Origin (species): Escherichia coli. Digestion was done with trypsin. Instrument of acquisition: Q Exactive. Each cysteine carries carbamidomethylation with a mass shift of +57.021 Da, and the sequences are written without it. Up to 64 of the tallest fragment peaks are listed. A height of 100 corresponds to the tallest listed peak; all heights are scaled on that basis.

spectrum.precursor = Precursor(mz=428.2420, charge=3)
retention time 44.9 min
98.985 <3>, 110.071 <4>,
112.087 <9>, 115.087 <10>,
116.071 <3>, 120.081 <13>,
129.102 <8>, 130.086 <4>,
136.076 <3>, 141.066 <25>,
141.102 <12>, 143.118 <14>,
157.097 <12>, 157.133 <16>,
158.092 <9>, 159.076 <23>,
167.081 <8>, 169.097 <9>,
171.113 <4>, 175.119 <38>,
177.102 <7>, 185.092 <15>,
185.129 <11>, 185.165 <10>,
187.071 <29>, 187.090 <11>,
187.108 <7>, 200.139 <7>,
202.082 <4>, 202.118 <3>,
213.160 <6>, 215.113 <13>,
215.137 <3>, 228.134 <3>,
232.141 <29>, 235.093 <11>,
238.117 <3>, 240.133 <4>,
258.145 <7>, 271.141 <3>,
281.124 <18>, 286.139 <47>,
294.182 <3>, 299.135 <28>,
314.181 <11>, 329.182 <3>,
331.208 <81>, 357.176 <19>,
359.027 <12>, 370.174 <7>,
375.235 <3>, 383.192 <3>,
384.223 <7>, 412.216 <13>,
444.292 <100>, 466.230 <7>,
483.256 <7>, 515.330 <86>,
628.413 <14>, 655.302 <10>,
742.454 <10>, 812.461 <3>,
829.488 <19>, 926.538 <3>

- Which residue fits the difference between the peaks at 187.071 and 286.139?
  A residue mass of 99.068, that of valine (V), matches the observed gap of 99.068.

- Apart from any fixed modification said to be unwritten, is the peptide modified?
  Modifications to report: none.

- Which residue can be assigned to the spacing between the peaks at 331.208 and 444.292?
  The gap is 113.084, which matches leucine or isoleucine (L/I), residue mass 113.084.

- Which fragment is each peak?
  112.087 R-17 immonium
129.102 int(VG-28)
141.102 int(AP-28)
143.118 int(VA-28)
157.097 int(VG)
157.133 int(LA-28)
158.092 y1-17
159.076 a2
167.081 int(PS-18)
169.097 int(AP)
171.113 int(VA)
175.119 y1
185.092 int(PS)
185.129 int(LA)
185.165 int(IV-28)
187.071 b2
200.139 int(NL-28)
202.082 int(SN)
213.160 int(IV)
215.113 y2-17
228.134 int(NL)
232.141 y2
258.145 a3
281.124 int(PSN-18)
286.139 b3
299.135 int(PSN)
314.181 y3-17
329.182 a4
331.208 y3
357.176 b4
370.174 int(APSN)
383.192 int(DVAP)
412.216 int(PSNL)
444.292 y4
483.256 int(PSNLA)
515.330 y5
628.413 y6
655.302 b7
742.454 y7
812.461 y8-17
829.488 y8
926.538 y9

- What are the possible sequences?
  1. ADVAPSNLAIVGR: high

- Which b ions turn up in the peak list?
  b2, b3, b4 and b7.

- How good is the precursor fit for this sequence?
  From the calculated m/z, 428.2420, an error of +0.1 ppm follows.

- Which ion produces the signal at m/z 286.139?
  m/z 286.139: b3, the first 3 residues (ADV), charge 1+.